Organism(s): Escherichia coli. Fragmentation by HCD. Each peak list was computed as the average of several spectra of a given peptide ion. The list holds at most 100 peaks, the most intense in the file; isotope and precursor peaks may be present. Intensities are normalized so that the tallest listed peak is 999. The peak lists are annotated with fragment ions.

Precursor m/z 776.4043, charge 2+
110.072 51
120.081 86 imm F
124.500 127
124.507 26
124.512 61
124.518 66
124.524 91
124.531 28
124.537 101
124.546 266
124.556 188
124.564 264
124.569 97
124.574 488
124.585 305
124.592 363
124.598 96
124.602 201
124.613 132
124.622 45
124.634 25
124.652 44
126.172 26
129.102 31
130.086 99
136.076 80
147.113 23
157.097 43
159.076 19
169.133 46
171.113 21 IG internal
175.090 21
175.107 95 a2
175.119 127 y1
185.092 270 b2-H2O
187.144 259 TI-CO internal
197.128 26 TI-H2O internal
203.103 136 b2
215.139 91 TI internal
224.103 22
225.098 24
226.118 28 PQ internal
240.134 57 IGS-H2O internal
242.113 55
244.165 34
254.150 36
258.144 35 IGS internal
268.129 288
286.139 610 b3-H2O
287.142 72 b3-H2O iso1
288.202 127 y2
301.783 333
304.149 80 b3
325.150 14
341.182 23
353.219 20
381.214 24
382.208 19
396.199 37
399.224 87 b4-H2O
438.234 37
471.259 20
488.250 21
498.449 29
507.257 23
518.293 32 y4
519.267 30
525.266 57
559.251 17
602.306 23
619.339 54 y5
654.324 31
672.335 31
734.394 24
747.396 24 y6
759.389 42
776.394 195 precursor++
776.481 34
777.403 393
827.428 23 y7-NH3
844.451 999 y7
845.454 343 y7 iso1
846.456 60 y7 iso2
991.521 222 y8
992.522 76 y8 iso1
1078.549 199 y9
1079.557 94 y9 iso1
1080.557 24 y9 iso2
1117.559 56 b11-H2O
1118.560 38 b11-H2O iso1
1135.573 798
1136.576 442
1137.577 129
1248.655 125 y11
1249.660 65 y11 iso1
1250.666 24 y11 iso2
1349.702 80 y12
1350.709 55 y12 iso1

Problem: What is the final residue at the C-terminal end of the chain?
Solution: It is arginine (R).

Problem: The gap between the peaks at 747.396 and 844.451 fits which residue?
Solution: For a gap of 97.055, the match is proline (P), with residue mass 97.053.

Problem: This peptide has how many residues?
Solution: It has 14 residues.

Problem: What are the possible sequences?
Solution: TTTIGSFPQTTEIR
How sure: confident

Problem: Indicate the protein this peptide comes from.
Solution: 5-methyltetrahydropteroyltriglutamate--homocysteine methyltransferase (metE, P25665), residues 428 to 441.

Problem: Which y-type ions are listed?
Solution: y1, y2, y4, y5, y6, y7, y8, y9, y11 and y12.

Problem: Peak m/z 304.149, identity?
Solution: At m/z 304.149 the ion is b3, which denotes the first 3 residues (TTT), charge 1+.

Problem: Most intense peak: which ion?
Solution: That peak, m/z 844.451, is y7: the last 7 residues (PQTTEIR), charge 1+.